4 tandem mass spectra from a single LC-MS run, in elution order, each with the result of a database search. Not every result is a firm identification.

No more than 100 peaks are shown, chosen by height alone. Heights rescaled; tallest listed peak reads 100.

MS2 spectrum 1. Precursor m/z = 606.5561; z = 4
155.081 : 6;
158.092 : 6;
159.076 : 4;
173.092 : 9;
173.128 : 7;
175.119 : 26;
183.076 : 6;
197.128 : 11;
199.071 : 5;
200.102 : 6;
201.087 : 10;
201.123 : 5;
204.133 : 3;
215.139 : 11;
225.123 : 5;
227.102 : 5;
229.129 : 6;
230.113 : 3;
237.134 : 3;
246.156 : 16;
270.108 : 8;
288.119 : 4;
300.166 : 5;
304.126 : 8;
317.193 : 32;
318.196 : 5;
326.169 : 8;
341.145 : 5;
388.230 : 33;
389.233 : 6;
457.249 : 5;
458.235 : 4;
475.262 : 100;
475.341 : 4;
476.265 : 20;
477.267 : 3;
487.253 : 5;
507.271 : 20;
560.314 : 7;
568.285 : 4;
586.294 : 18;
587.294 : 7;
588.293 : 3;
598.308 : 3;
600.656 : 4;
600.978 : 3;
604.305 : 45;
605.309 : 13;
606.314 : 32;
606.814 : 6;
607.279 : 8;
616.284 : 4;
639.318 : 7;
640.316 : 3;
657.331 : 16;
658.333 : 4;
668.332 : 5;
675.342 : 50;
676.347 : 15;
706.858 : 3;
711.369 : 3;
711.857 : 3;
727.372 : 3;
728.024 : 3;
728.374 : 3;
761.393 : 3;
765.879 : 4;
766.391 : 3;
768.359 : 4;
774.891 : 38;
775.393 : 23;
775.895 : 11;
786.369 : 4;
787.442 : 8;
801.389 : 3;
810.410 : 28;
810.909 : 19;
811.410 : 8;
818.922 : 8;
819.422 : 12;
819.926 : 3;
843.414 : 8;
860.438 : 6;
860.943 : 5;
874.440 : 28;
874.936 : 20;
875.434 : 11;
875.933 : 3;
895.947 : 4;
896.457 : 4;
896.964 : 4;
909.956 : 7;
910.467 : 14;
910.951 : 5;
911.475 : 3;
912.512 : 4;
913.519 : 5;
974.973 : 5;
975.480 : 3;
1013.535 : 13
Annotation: 175.119 is y1; 246.156 is y2; 317.193 is y3; 388.230 is y4; 475.262 is y5; 604.305 is y6; 675.342 is y7; 874.440 is y9; 657.331 is y13++; 974.973 is b18++; 158.092 is y1-NH3; 229.129 is y2-NH3; 300.166 is y3-NH3; 457.249 is y5-H2O; 458.235 is y5-NH3; 586.294 is y6-H2O; 786.369 is y8-NH3; 225.123 is b2-H2O; 326.169 is b3-H2O; 668.332 is b6-H2O; 215.139 is a2; 155.081 is int. GP; 159.076 is int. TG; 173.092 is int. EA-CO; 183.076 is int. Q[-17.0265]A; 200.102 is int. AQ; 201.087 is int. EA; 227.102 is int. PE; 230.113 is int. SAA; 270.108 is int. TGE-H2O; 288.119 is int. TGE; 318.196 is y3 13C; 389.233 is y4 13C; 476.265 is y5 13C; 477.267 is y5 13C2; 587.294 is y6-H2O 13C; 588.293 is y6-H2O 13C2; 605.309 is y6 13C; 676.347 is y7 13C; 975.480 is b18++ 13C
Proposed peptide: ELTGERLEQ[-17.0265]ARGPEAQAESAAAR
Confidence: 0.30
Lower-ranked matches: ELTGERLEQARGPEAQ[-17.0265]AESAAAR (0.05)
Positional isomers that this scan does not fully resolve.

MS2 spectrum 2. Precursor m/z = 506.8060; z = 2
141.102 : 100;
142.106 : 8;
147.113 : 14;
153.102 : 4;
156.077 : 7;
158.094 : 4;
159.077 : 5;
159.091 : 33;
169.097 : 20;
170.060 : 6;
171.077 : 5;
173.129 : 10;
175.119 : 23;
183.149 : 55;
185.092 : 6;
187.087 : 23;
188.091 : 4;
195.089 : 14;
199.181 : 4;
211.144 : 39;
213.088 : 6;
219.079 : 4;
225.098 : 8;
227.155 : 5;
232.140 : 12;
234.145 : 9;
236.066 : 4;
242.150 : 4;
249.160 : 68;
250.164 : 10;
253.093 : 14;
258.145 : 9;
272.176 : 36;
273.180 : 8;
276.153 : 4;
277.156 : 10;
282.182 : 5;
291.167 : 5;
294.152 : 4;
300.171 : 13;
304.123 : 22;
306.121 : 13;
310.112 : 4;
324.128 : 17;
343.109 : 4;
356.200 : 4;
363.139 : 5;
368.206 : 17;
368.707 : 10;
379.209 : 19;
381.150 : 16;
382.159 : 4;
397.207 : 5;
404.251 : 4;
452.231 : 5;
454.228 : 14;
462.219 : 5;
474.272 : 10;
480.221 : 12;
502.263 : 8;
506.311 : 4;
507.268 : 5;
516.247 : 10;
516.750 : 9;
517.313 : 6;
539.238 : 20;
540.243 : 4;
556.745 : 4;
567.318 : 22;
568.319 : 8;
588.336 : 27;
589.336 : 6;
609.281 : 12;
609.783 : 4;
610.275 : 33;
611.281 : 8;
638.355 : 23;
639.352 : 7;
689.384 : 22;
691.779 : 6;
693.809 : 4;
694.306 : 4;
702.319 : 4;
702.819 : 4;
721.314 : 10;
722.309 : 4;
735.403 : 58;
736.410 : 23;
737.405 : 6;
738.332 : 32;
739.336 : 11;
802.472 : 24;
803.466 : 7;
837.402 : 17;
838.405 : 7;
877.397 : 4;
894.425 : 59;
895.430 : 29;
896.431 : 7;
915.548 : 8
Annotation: 147.113 is y1; 234.145 is y2; 291.167 is y3; 404.251 is y4; 588.336 is y6; 689.384 is y7; 802.472 is y8; 915.548 is y9; 211.144 is b2; 183.149 is a2; 589.336 is y6 13C
Proposed peptide: PLITPSLGSK
Confidence: 0.99
Lower-ranked matches: none close
Molecular formula: C46H81N11O14

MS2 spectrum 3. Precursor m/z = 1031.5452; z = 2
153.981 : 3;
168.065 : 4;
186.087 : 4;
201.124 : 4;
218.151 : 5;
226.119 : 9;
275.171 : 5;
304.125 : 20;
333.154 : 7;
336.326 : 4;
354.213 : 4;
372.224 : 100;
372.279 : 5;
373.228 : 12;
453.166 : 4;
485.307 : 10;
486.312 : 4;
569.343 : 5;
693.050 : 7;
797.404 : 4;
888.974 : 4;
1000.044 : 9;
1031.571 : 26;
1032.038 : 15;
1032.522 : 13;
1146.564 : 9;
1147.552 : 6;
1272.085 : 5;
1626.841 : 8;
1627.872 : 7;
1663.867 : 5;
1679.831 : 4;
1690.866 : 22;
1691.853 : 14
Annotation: 218.151 is y2; 275.171 is y3; 372.224 is y4; 485.307 is y5; 569.343 is b4; 1146.564 is b9; 1690.866 is b14; 201.124 is y2-NH3; 354.213 is y4-H2O; 186.087 is int. GQ; 226.119 is int. PGA; 333.154 is int. FGQ; 373.228 is y4 13C; 486.312 is y5 13C
Proposed peptide: [+57.0215]-RLLEGM[+15.9949]EMIFGQVIPGAK
Confidence: 0.30
Lower-ranked matches: none close

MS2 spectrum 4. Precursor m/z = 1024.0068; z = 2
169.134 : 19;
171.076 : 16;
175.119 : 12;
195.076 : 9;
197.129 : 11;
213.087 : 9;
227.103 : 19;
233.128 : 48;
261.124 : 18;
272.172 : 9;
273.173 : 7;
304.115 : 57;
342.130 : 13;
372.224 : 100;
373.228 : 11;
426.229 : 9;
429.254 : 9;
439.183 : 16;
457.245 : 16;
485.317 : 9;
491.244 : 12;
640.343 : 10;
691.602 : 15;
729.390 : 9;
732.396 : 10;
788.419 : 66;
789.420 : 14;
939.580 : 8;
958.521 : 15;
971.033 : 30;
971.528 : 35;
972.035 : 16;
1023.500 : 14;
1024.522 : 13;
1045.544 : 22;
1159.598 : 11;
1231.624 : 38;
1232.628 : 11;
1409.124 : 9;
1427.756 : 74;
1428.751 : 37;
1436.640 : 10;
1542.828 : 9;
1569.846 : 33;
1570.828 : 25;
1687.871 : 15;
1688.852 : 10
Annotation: 491.244 is y4; 788.419 is y7; 958.521 is y9; 1045.544 is y10; 1231.624 is y11; 1427.756 is y13; 1687.871 is y15; 213.087 is b2-H2O; 342.130 is b3-H2O; 439.183 is b4-H2O; 457.245 is int. PYPV; 640.343 is int. PVWSGL; 789.420 is y7 13C; 1232.628 is y11 13C; 1428.751 is y13 13C
Proposed peptide: ETEPYPVWSGLPSLQTKD
Confidence: 0.90
Lower-ranked matches: none close
Molecular formula: C93H139N21O31 | Cleavage: one end was not made by the enzyme

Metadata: organism=Bos taurus. Experimental condition: material: anterior pituitary; time: 21 weeks of age. Proteins were subjected to digestion with trypsin. Run on Q Exactive HF, fragmented with HCD.